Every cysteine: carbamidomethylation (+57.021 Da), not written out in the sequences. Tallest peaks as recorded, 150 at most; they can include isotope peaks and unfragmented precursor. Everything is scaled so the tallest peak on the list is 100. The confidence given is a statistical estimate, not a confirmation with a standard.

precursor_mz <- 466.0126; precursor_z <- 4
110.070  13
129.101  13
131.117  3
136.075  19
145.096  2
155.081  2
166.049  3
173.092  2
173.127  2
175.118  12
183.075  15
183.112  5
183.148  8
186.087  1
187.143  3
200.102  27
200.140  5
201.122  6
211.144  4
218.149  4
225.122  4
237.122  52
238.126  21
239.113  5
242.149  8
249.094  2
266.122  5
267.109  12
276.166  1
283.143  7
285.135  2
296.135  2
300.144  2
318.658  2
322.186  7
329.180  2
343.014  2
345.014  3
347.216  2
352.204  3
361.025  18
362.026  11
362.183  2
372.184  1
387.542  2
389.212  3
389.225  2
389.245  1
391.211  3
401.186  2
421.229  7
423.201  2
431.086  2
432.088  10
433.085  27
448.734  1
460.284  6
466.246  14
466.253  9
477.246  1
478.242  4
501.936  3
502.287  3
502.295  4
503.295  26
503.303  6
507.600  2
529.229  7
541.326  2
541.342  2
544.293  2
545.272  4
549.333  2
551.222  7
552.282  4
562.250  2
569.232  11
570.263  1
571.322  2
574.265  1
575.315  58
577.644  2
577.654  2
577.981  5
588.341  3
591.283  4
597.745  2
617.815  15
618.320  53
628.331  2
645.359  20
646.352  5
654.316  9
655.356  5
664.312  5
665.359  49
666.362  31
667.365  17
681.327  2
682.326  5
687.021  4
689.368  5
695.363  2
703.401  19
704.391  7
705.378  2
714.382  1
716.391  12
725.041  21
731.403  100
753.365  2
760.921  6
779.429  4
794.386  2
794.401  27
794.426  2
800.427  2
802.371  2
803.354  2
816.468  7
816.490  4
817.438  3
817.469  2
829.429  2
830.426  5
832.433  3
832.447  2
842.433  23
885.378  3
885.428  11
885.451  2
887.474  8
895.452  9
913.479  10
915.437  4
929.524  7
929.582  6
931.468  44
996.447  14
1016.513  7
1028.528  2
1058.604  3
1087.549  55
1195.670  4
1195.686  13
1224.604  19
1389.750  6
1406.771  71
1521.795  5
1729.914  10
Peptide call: IQVNPNHEIIKPTTTR (0.99)
Formula: C81H137N25O25
Theoretical neutral mass: 1860.0217 Da
Backbone bonds with an ion: 12 of 15
Residues the ladder does not order: I1-Q2, P12-T14
Matched peaks: y1 at 175.118, y2 at 276.166, y5 at 575.315, y6 at 703.401, y6^2 at 352.204, y7 at 816.490, y8 at 929.582, y9 at 1058.604, y10 at 1195.686, y11^2 at 655.356, y12 at 1406.771, y13^2 at 760.921, y13^3 at 507.600, b2 at 242.149, y11-H2O^2 at 646.352, y12-NH3 at 1389.750, y12-NH3^2 at 695.363, y15-H2O at 1729.914, b2-NH3 at 225.122, b8-NH3 at 915.437, b9-NH3 at 1028.528, int. PNHEI at 591.283, immonium H at 110.070

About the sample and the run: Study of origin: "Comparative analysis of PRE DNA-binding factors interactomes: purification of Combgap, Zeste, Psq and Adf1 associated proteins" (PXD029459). Organism(s): Drosophila melanogaster. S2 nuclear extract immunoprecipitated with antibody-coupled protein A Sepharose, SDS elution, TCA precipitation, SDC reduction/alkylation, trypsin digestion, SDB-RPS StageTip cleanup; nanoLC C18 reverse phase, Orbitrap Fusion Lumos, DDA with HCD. The sample: strain: S2 cells; material: nuclear extract; extract: immunoprecipitation eluate. The enzyme used for digestion was trypsin. Note that the instrument was Orbitrap Fusion Lumos.